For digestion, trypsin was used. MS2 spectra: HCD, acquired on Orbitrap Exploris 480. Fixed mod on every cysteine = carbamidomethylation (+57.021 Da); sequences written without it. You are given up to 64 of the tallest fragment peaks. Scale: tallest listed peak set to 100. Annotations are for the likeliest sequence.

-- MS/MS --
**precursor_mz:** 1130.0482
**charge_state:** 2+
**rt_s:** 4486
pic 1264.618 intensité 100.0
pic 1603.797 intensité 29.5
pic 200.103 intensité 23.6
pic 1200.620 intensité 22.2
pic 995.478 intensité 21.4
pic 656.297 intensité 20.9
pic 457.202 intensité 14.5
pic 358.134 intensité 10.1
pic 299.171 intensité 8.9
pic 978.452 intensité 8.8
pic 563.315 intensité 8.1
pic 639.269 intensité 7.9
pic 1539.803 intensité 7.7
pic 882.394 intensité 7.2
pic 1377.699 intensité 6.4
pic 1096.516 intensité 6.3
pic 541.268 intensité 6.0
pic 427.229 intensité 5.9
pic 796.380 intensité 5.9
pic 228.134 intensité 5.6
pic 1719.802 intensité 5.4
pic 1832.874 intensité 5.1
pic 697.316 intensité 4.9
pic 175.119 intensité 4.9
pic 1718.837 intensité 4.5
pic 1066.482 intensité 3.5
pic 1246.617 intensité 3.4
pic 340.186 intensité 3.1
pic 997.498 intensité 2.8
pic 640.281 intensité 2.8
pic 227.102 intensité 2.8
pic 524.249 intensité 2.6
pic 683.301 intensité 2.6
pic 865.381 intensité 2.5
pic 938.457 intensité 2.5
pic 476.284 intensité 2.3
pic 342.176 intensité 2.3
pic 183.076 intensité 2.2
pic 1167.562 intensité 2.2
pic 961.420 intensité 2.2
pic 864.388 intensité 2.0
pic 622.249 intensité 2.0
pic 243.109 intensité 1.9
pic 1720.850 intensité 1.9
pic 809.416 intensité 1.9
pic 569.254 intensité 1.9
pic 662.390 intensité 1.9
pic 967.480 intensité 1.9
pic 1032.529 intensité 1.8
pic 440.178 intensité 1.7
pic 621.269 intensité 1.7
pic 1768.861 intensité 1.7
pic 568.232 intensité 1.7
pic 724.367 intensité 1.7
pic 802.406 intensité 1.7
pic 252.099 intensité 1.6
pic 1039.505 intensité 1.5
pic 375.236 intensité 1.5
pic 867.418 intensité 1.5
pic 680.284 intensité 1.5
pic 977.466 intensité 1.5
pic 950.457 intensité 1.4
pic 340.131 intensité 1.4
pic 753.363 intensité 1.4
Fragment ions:
* 175.119 = y1
* 183.076 = b2-NH3
* 200.103 = b2
* 227.102 = internal-PE
* 228.134 = internal-QV
* 243.109 = internal-QN
* 299.171 = b3
* 340.186 = internal-PEI
* 342.176 = internal-VQN
* 358.134 = internal-QND
* 375.236 = y3
* 427.229 = b4
* 457.202 = internal-VQND
* 476.284 = y4
* 524.249 = b5-NH3
* 541.268 = b5
* 563.315 = y5
* 639.269 = b6-NH3
* 656.297 = b6
* 662.390 = y6
* 753.363 = b7
* 802.406 = y15(2+)
* 809.416 = y7
* 864.388 = b8-H2O
* 865.381 = b8-NH3
* 882.394 = b8
* 938.457 = y8
* 967.480 = a9
* 977.466 = b9-H2O
* 978.452 = b9-NH3
* 995.478 = b9
* 1032.529 = y10-CH4SO
* 1039.505 = y9
* 1096.516 = y10
* 1167.562 = y11
* 1200.620 = y12-CH4SO
* 1246.617 = y12-H2O
* 1264.618 = y12
* 1377.699 = y13
* 1539.803 = y15-CH4SO
* 1603.797 = y15
* 1718.837 = y16
* 1768.861 = y17-CH4SO
* 1832.874 = y17
Peptide call: AQVQNDPEIPAGTEM(ox)VSTTVR (confident, 99%)
Calculated mass: 2258.0849 Da | Mass error: -1.3 ppm | Bond coverage: 18 of 20 | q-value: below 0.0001 | Measured neutral mass: 2258.082 Da | Order taken from the database: A1-Q2, T19-V20